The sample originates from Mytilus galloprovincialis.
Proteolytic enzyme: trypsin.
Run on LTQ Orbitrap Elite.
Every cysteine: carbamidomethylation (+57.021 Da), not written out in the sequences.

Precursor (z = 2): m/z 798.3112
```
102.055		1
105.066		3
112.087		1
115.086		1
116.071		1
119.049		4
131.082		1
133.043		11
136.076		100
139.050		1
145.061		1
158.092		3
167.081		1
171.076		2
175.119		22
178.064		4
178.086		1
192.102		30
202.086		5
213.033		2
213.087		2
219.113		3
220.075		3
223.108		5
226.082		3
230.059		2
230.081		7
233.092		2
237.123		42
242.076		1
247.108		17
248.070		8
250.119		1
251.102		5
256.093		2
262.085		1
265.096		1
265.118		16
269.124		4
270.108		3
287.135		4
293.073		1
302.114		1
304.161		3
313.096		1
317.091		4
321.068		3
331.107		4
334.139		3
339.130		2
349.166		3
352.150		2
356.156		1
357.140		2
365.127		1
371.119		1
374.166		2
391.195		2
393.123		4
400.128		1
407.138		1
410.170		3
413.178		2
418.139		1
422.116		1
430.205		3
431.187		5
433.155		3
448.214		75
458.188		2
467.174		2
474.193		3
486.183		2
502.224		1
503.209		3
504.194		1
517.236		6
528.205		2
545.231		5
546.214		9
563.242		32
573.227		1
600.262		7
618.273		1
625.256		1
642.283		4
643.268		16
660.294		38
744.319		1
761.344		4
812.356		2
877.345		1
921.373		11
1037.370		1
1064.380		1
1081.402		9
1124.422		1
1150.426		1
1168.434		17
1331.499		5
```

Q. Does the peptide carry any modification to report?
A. Affirmative: deamidation on N9.

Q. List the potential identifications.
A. YTYSCCTPN[+0.9840]GSER - high, 99%

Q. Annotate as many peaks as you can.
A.
102.055	imm(E)
112.087	imm(R-NH3)
133.043	imm(C(cam))
136.076	imm(Y)
145.061	int(GS)
158.092	y1-NH3
175.119	y1
213.087	int(PN[+0.9840])
220.075	int(SC-CO)
223.108	int(YS-CO)
230.059	int(SC-H2O)
233.092	int(YS-H2O)
237.123	a2
247.108	b2-H2O
248.070	int(SC)
251.102	int(YS)
262.085	int(CT)
265.118	b2
270.108	int(PN[+0.9840]G)
287.135	y2-NH3
293.073	int(CC-CO)
304.161	y2
321.068	int(CC)
334.139	int(TYS-H2O)
352.150	int(TYS)
357.140	int(PN[+0.9840]GS)
374.166	y3-NH3
391.195	y3
410.170	b3-H2O
422.116	int(CCT)
430.205	y4-H2O
431.187	y4-NH3
448.214	y4
486.183	int(PN[+0.9840]GSE)
545.231	y5-H2O
546.214	y5-NH3
563.242	y5
642.283	y6-H2O
643.268	y6-NH3
660.294	y6
744.319	y7-NH3
761.344	y7
921.373	y8
1064.380	y9-NH3
1081.402	y9
1150.426	y10-H2O
1168.434	y10
1331.499	y11

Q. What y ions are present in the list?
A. y1, y2, y3, y4, y5, y6, y7, y8, y9, y10 and y11.

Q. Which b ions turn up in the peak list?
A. b2.

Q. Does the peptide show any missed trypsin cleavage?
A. Zero missed sites.

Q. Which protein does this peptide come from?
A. Uncharacterized protein (MGAL_10B030133, A0A8B6GHG6), residues 163 to 175 (other genes whose proteins hold it: 1).